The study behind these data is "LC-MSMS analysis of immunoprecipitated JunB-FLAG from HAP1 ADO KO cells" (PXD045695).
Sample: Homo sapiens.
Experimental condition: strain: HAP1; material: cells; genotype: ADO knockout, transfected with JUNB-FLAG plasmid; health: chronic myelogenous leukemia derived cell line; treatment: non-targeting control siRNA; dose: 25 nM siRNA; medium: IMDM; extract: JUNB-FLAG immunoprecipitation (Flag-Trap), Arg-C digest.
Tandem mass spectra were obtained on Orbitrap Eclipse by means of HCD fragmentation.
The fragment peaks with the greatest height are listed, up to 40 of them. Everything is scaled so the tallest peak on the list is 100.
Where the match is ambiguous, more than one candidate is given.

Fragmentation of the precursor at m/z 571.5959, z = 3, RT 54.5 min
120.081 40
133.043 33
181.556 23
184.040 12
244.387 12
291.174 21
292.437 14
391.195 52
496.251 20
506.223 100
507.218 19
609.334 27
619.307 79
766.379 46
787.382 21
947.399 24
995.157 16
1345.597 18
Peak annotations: 120.081 [immonium F], 133.043 [immonium C(cam)], 391.195 [y3], 496.251 [b4-18], 506.223 [y4], 609.334 [b5-18], 619.307 [y5], 766.379 [y6], 787.382 [b6]
Top candidate: ELRDLC[Carbamidomethyl]C[Carbamidomethyl]FLDSER
Confidence: 90%
Could also be: n/a
Precursor mass error: +0.0 ppm
Cleavages seen: 5 of 12
Protein: Coiled-coil domain-containing protein 85B (CCDC85B, Q15834)
Protein positions: 76-88
Species: Homo sapiens
Observed mass: 1711.766 Da